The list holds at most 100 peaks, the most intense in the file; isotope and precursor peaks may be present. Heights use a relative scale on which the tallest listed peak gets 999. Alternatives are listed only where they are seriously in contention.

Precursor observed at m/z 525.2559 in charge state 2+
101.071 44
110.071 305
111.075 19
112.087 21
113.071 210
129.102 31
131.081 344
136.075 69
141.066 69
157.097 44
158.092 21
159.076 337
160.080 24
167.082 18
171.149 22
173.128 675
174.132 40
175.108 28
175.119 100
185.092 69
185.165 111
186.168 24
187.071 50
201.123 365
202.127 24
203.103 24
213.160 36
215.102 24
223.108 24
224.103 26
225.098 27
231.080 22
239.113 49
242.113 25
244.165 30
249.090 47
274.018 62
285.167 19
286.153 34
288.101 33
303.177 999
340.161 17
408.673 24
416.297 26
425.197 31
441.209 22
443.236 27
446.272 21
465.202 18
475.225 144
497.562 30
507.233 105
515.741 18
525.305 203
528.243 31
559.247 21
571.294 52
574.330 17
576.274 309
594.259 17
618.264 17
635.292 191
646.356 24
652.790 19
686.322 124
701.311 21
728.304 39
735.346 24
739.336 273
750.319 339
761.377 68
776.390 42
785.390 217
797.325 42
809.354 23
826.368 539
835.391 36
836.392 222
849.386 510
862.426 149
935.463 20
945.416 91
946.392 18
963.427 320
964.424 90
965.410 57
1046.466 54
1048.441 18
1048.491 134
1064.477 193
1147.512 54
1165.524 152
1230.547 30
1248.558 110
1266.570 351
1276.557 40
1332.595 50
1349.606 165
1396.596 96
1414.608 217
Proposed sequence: TVVDQGM[+15.9949]QR - almost certain
Error: +0.1 ppm; Intensity explained: 36%; Protein match: Small ribosomal subunit protein uS11c (rps11, Q3C1M2); Location: 82-90; Neutral mass: 1048.497 Da; Order not shown by the fragments: T1-V2, G6-M7
Fragment ions:
mz,ion
303.177,y2
173.128,a2
849.386,y7
201.123,b2
750.319,y6
785.390,y7-CH4SO
635.292,y5
686.322,y6-CH4SO
507.233,y4
175.119,y1
571.294,y5-CH4SO
101.071,Imm-Q
174.132,a2 13C
286.153,y2-NH3
425.197,y7^2+
443.236,y4-CH4SO
202.127,b2 13C
112.087,Imm-R-NH3
158.092,y1-NH3
285.167,y2-H2O
618.264,y5-NH3

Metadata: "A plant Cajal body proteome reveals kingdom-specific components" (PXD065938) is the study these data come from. Source species: Nicotiana benthamiana. Sample details: material: leaf nuclear fractions and isolated Cajal bodies; extract: fluorescence-activated sorted nuclei and particles, crosslink reversed; method: label-free, Orbitrap Exploris 480, top20 HCD; pooled peak list. Proteolysis was carried out with trypsin. The peak lists were processed by MaxQuant, which moves fragments of known charge to their 1+ m/z.